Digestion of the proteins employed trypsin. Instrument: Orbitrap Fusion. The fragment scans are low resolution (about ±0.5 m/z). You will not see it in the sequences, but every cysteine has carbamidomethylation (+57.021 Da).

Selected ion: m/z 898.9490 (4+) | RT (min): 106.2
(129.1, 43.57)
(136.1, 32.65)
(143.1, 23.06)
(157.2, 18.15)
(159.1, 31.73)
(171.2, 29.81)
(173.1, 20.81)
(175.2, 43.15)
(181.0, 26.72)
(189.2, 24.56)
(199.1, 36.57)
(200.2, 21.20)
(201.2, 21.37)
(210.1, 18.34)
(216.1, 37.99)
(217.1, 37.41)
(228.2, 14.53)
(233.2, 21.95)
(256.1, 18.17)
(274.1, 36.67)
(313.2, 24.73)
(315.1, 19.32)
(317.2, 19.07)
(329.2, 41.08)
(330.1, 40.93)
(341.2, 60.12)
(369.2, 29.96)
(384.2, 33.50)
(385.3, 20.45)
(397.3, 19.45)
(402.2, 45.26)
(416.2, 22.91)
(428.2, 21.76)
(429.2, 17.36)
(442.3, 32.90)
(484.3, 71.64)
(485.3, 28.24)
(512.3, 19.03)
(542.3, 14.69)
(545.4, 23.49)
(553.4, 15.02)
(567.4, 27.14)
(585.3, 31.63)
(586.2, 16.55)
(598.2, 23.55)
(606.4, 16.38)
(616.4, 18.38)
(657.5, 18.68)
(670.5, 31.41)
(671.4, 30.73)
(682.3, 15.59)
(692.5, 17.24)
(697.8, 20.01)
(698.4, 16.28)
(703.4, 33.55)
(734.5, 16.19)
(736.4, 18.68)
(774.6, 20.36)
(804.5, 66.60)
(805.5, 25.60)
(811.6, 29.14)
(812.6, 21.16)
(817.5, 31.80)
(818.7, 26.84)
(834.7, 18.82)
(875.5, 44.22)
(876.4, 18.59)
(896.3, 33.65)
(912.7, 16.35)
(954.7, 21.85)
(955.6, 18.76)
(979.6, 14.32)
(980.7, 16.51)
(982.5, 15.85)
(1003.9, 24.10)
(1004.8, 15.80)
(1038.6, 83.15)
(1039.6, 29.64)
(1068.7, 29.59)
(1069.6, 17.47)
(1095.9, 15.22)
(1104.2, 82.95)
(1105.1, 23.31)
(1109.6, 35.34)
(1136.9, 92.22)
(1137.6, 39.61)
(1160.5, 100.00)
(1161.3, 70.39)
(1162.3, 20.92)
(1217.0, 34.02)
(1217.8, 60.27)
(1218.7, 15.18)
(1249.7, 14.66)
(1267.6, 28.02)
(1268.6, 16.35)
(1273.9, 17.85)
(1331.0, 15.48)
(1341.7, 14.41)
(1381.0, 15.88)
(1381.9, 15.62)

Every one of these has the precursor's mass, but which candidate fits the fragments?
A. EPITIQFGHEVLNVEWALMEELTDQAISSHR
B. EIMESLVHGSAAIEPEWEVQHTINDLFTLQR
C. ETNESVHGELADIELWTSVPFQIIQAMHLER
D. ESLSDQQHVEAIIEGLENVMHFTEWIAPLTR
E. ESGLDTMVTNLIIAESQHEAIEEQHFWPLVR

It is E, ESGLDTMVTNLIIAESQHEAIEEQHFWPLVR. Matched fragment ions of the b and y series: 9 for A, 6 for B, 6 for C, 10 for D and 19 for E.

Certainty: confident, 98%
Fragment ions:
y1-H2O: 157.2
immonium W: 159.1
y1: 175.2
b2-H2O: 199.1
b3-H2O or y2-H2O: 256.1
y2 or b3: 274.1
b4-H2O or y3-H2O: 369.2
y4: 484.3
y4 iso1: 485.3
b6-H2O: 585.3
y9++: 606.4
y5: 670.5
y20+++: 811.6
y6: 817.5
y7: 954.7
y16++: 1003.9
y19++: 1160.5
y20++: 1217.0
y23++: 1381.0